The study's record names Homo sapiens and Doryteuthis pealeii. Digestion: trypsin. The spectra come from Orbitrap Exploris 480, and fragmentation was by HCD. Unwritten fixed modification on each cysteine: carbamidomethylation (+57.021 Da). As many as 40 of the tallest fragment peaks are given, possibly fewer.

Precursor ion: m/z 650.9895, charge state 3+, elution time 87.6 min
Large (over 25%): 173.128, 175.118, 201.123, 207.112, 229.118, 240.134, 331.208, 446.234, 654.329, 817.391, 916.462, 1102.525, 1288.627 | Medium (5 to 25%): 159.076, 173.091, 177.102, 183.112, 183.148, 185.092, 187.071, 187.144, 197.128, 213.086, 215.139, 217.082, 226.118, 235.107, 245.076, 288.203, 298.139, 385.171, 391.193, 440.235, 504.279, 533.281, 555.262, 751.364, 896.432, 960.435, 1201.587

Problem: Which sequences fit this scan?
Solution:
1. FSIDSLSVGEVYVDQHR - 99%

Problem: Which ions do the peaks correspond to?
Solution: 175.12 is y1, 207.11 is a2, 235.11 is b2, 440.24 is y3, 555.26 is y4, 654.33 is y5, 817.39 is y6, 916.46 is y7, 1102.53 is y9, 1201.59 is y10, 1288.63 is y11

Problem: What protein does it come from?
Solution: Anion exchange protein (A4K8Z5, Doryteuthis pealeii), residues 87 to 103.